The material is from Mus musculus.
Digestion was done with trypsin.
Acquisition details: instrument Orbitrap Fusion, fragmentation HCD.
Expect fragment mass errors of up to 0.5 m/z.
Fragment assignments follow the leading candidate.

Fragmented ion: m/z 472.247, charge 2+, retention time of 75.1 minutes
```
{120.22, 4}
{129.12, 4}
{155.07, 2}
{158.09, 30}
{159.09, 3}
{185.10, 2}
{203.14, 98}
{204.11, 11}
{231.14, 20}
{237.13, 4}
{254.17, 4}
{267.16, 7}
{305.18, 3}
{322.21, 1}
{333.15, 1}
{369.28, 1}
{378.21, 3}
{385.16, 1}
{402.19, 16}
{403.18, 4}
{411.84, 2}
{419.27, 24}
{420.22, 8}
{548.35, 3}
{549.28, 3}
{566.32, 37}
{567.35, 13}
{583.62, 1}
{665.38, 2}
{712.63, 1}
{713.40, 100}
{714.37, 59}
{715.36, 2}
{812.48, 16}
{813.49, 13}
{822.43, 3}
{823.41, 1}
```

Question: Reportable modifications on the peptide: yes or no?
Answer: The answer is no.

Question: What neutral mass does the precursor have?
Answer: From (m/z − 1.00728) × 2 we get 942.479 Da.

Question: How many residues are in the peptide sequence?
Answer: It contains 7 residues.

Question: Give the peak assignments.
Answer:
y2 +RF 322.21
y3 +P 419.27
y4 +F 566.32
y5 +F 713.40
y6 +V 812.48
b2 +MV 231.14
b3 +F 378.21
y2-NH3 305.18
y3-NH3 402.19
y4-H2O 548.35
y4-NH3 549.28
a2 203.14
immonium F 120.22
y3-NH3 isotope 403.18
y3 isotope 420.22
y4 isotope 567.35
y5 isotope 714.37

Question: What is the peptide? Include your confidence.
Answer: MVFFPRF
ID confidence: 99%

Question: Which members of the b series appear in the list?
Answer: b2 and b3.

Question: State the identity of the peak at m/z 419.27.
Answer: Assignment for m/z 419.27: y3, i.e. the last 3 residues (PRF), charge 1+.

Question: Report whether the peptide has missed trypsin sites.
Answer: 1; cleavage was missed after R6.

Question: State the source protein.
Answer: NLR family, pyrin domain containing 4F (Nlrp4f, L7N1W9), residues 931 to 937.